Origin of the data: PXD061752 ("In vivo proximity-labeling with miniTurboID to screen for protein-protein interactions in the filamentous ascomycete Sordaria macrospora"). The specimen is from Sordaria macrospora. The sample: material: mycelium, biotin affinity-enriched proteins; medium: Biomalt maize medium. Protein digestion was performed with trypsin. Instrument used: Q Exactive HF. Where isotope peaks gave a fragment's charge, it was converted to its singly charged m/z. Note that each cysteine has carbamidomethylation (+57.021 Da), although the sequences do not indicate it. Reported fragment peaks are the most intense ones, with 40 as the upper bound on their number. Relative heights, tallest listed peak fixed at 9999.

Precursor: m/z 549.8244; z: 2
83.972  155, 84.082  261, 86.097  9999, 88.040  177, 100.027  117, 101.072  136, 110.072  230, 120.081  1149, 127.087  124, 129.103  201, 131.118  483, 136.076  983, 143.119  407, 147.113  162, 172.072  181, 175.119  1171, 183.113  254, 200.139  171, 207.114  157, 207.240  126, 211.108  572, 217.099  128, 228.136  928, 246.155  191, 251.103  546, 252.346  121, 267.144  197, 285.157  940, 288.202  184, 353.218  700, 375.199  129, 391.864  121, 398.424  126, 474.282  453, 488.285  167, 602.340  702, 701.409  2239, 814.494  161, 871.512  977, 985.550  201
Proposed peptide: INGIVQWIR
Estimated confidence: very strong, 99%
Molecular formula: C51H83N15O12
Monoisotopic mass: 1097.6346 Da
Precursor error: -0.3 ppm
Explained intensity: 73%
Bonds covered: 8 of 8
Residues the ladder does not order: none
Peaks accounted for: {"175.12": "y1", "288.20": "y2", "474.28": "y3", "602.34": "y4", "701.41": "y5", "814.49": "y6", "871.51": "y7", "985.55": "y8", "228.14": "b2", "285.16": "b3", "211.11": "b2-NH3", "267.14": "b3-H2O", "200.14": "a2", "172.07": "internal NG", "86.10": "immonium L/I", "101.07": "immonium Q"}